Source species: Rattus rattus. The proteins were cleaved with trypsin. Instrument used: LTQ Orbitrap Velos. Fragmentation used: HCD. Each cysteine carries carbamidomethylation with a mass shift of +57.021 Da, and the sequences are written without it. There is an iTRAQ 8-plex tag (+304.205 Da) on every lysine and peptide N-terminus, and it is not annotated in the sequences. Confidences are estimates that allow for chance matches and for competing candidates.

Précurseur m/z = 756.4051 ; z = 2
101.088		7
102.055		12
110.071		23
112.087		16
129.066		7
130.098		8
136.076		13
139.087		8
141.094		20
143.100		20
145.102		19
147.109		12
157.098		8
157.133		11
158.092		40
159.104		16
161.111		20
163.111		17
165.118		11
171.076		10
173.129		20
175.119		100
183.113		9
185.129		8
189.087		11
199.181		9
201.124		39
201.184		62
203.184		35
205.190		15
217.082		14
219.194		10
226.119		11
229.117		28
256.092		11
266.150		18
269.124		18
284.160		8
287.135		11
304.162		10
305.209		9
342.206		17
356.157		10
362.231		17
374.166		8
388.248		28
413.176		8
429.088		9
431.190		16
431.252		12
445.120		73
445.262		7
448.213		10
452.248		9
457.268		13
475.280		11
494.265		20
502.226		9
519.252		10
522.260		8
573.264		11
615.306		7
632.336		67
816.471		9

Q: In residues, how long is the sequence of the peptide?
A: Length: 11 residues.

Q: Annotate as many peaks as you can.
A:
y1 +R 175.119
y2 +E 304.162
y4 +GS 448.213
y5 +A 519.252
y6 +L 632.336
b1 +M(+15.99) 452.248
y1-17 158.092
y2-17 287.135
y3-17 374.166
y4-17 431.190
y5-17 502.226
y6-17 615.306
b2-64 475.280
b5-64 816.471
internal LID 342.206
imm(E) 102.055
imm(R-17) 112.087
whole tag 305.209

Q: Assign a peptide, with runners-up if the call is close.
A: M(+15.99)SLIDLAGSER
Estimated confidence: almost certain